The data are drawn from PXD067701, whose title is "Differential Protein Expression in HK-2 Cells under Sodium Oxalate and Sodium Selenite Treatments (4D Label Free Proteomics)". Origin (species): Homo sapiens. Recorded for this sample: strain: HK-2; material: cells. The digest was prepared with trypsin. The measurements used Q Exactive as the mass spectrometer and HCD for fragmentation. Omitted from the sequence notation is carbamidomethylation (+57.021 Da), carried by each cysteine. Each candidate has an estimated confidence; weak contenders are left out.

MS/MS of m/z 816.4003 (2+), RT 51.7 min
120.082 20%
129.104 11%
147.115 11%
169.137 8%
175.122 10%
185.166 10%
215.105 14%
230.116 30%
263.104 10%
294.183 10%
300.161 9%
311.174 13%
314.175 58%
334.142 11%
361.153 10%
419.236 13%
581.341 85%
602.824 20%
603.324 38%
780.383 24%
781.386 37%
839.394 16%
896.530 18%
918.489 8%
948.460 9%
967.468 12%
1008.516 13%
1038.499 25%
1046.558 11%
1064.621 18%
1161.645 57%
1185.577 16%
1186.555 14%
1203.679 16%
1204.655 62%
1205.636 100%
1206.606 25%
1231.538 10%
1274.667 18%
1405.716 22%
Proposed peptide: FN[Deamidated]ALFAQGNYSEAAK, fairly high
Formula: C74H106N18O24 | Bond coverage: 7 of 14 | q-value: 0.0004 | From protein: Clathrin heavy chain 1 (CLTC, Q00610) | Residues: 368-382 | Species: Homo sapiens | Measured neutral mass: 1630.786 Da | Stretches of unproven order: F1-N2, G8-A14
Assigned peaks:
* 120.082 = Imm-F
* 129.104 = y1-H2O
* 147.115 = y1
* 263.104 = b2
* 334.142 = b3
* 839.394 = y8
* 967.468 = y9
* 1038.499 = y10
* 1185.577 = y11